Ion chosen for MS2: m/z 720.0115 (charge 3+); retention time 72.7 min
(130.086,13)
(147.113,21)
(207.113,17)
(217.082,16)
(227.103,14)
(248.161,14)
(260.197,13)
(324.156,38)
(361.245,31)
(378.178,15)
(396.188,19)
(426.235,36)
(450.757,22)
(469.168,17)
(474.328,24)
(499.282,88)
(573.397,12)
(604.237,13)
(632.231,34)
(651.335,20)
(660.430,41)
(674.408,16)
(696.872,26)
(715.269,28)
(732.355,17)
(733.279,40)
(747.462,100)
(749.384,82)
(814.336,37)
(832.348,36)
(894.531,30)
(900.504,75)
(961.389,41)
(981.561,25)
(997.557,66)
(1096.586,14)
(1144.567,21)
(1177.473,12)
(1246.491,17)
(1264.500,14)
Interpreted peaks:
mz,ion
147.113,y(1) +K
260.197,y(2) +I
361.245,y(3) +T
474.328,y(4) +L
573.397,y(5) +V
660.430,y(6) +S
747.462,y(7) +S
894.531,y(8) +F
981.561,y(9) +S
1096.586,y(10) +D
217.082,b(2) +TD
469.168,b(4) +DH
632.231,b(5) +Y
733.279,b(6) +T
832.348,b(7) +V
961.389,b(8) +E
1177.473,b(10) +TD
1264.500,b(11) +S
130.086,y(1)-17
715.269,b(6)-18
814.336,b(7)-18
1246.491,b(11)-18
604.237,a(5)
Candidates, best first:
  TDDHYTVETDSFSSVLTIK (almost certain)
Calculated monoisotopic mass: 2157.0114 Da
Bonds covered: 16 of 18
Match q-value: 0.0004
Protein match: Titin (Ttn, A2ASS6)
Taxon: Mus musculus
Precursor neutral mass: 2157.013 Da
Stretches of unproven order: T1-D2, D3-H4

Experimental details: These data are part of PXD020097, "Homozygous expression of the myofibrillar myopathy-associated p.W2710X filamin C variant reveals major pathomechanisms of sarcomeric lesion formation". Species: Mus musculus. Sample details: material: soleus muscle fiber sarcoplasm, laser-microdissected; extract: tryptic digest. The enzyme used for digestion was trypsin. Note that the instrument was Q Exactive.